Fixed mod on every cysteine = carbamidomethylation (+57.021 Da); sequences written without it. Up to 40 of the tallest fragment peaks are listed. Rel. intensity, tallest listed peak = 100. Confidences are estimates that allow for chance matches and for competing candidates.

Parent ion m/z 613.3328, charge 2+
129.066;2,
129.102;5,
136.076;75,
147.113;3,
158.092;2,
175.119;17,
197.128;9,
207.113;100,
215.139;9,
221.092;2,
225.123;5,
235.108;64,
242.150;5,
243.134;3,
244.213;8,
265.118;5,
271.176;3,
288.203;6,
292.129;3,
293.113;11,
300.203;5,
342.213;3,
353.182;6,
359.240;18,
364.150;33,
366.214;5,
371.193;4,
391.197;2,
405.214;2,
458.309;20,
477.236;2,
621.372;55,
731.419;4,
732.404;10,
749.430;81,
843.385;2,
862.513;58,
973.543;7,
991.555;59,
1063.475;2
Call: AYEIQYVALR
Conf.: almost certain
Modified residues: none | Calculated mass: 1224.6503 Da | Matched intensity: 93% | Stretches of unproven order: A1-Y2
Identified fragments: {"136.076": "immonium Y", "158.092": "y1-NH3", "175.119": "y1", "207.113": "a2", "215.139": "EI-CO internal", "225.123": "EI-H2O internal", "235.108": "b2", "242.150": "IQ internal", "243.134": "EI internal", "265.118": "YE-CO internal", "271.176": "y2-NH3", "288.203": "y2", "292.129": "QY internal", "293.113": "YE internal", "342.213": "y3-NH3", "353.182": "EIQ-H2O internal", "359.240": "y3", "364.150": "b3", "371.193": "EIQ internal", "391.197": "QYV internal", "405.214": "IQY internal", "458.309": "y4", "477.236": "b4", "621.372": "y5", "732.404": "y6-NH3", "749.430": "y6", "862.513": "y7", "973.543": "y8-H2O", "991.555": "y8"}

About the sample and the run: The sample comes from Entamoeba histolytica HM-1:IMSS. Sample details: strain: HM-1:IMSS; material: trophozoites; genotype: HA-EhRacM overexpression; treatment: DSP crosslinking; medium: BIS medium; extract: anti-HA co-immunoprecipitation eluate. The digesting enzyme was trypsin. Run on Orbitrap Fusion Lumos.